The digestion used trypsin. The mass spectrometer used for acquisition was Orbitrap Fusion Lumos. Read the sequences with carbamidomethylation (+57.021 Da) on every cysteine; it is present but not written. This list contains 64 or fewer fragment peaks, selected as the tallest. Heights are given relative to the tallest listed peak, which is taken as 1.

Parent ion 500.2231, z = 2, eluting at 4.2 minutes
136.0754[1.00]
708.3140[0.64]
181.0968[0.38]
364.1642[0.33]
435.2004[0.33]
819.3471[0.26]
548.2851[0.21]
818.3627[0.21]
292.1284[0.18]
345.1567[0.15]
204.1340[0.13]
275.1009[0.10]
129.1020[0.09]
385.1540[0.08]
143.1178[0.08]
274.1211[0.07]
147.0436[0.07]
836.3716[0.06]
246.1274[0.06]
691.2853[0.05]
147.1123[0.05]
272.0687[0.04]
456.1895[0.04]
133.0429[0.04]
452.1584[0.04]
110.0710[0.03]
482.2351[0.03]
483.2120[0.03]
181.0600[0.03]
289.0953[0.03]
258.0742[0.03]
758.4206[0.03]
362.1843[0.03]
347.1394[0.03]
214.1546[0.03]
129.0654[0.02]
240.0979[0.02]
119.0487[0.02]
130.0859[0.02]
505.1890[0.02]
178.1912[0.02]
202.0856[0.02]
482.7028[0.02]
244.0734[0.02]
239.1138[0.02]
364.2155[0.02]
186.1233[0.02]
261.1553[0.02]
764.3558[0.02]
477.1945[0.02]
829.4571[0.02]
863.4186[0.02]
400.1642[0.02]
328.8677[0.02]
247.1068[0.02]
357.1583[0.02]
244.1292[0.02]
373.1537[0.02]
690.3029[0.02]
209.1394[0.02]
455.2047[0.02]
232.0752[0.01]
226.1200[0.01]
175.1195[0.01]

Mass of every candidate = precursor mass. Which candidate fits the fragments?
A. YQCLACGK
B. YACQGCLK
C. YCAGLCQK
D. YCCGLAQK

A = YQCLACGK.

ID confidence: very strong
Peaks accounted for: y1 +K at 147.1123, y2 +G at 204.1340, y3 +C at 364.1642, y4 +A at 435.2004, y5 +L at 548.2851, y6 +C at 708.3140, y7 +Q at 836.3716, b2 +YQ at 292.1284, b3 +C at 452.1584, y1-H2O at 129.1020, y1-NH3 at 130.0859, y2-H2O at 186.1233, y3-NH3 at 347.1394, y6-NH3 at 691.2853, y7-NH3 at 819.3471, b2-H2O at 274.1211, b2-NH3 at 275.1009, int. AC at 232.0752, int. QC at 289.0953, int. CLA at 345.1567, int. CLAC at 505.1890, Imm-C(cam) at 133.0429, Imm-Y at 136.0754